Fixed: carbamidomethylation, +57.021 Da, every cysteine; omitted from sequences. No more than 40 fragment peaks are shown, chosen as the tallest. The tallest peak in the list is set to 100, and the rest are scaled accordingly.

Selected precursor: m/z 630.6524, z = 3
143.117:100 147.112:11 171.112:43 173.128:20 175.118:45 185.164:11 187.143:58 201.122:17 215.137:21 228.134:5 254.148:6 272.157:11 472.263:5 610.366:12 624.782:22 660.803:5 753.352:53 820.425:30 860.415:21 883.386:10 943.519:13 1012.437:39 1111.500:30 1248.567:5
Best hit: GITISVAHVEYETWER
Confidence: 0.99
Calculated monoisotopic mass: 1888.9319 Da
Error: +1.8 ppm
Matched intensity: 85%
Bonds covered: 8 of 15
Precursor neutral mass: 1888.935 Da
Order not fixed by the main ion series: G1-I2, S5-A7, Y11-E15
Peak labels: a2 143.12 | internal IT-CO 187.14 | y12++ 753.35 | y1 175.12 | b2 171.11 | y7 1012.44 | y8 1111.50 | y9++ 624.78 | y14++ 860.42 | internal IT 215.14 | internal IS-CO 173.13 | internal IS 201.12 | b3 272.16 | y6 883.39 | b3-H2O 254.15 | y9 1248.57

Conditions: Proteins were proteolysed with trypsin. The experiment used Q Exactive as its mass spectrometer.